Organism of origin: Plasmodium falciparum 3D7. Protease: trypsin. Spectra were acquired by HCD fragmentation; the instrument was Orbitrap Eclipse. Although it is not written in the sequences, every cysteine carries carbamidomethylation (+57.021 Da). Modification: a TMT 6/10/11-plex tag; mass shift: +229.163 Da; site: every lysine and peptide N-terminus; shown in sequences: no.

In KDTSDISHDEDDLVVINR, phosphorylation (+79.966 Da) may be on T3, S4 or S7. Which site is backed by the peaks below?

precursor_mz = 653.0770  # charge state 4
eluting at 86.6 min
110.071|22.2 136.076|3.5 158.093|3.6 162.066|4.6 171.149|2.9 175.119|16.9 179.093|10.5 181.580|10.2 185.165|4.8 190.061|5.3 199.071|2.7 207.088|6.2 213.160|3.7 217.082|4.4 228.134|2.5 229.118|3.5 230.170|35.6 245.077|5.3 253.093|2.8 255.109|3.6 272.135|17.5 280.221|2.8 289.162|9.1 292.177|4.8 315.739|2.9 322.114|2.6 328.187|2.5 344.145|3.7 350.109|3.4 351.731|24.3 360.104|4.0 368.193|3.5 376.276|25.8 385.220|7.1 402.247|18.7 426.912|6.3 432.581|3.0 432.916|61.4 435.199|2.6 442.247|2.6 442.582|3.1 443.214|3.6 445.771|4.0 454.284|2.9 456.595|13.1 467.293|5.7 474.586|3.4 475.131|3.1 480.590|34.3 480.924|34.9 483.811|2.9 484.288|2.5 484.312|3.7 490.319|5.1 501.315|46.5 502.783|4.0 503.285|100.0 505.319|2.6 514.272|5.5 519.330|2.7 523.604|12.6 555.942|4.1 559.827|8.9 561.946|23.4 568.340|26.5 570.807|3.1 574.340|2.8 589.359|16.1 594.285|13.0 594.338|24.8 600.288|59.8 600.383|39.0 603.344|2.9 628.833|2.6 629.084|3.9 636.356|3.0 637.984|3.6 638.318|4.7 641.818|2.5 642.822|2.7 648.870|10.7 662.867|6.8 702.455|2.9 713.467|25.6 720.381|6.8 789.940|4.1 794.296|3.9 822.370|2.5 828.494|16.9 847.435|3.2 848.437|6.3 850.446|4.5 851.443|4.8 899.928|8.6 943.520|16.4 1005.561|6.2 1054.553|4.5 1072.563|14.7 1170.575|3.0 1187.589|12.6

Result: site S7, KDTSDIS(+79.97)HDEDDLVVINR. Looking at b(5)^2+ at 503.285, b(6)^2+ at 559.827 and b(5) at 1005.561, the match is with S7, not with S4. A modification at S7 accounts for b(5)^2+ at 503.285, b(6)^2+ at 559.827 and b(5) at 1005.561, whereas one at T3 does not.

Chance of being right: 99%
Fragment ions: 110.071 is imm(H) | 158.093 is y(1)-NH3 | 175.119 is y(1) | 185.165 is int(LV-CO) | 199.071 is int(DT-H2O) | 213.160 is int(LV) | 217.082 is int(DT) | 228.134 is int(IN) | 229.118 is int(DI) | 230.170 is whole tag | 245.077 is int(DE) | 253.093 is int(HD) | 272.135 is y(2)-NH3 | 289.162 is y(2) | 328.187 is int(DLV) | 344.145 is int(DDL) | 351.731 is b(2)^2+ | 360.104 is int(DED) | 385.220 is y(3)-NH3 | 402.247 is y(3) | 443.214 is int(DDLV) | 445.771 is b(4)^2+ | 475.131 is int(DEDD) | 484.288 is y(4)-NH3 | 501.315 is y(4) | 503.285 is b(5)^2+ | 559.827 is b(6)^2+ | 594.338 is b(7)-H3PO4^2+ | 600.383 is y(5) | 662.867 is b(8)-H3PO4^2+ | 702.455 is b(2) | 713.467 is y(6) | 720.381 is b(9)-H3PO4^2+ | 828.494 is y(7) | 899.928 is b(12)-H3PO4^2+ | 943.520 is y(8) | 1005.561 is b(5) | 1054.553 is y(9)-H2O | 1072.563 is y(9) | 1170.575 is y(10)-NH3 | 1187.589 is y(10)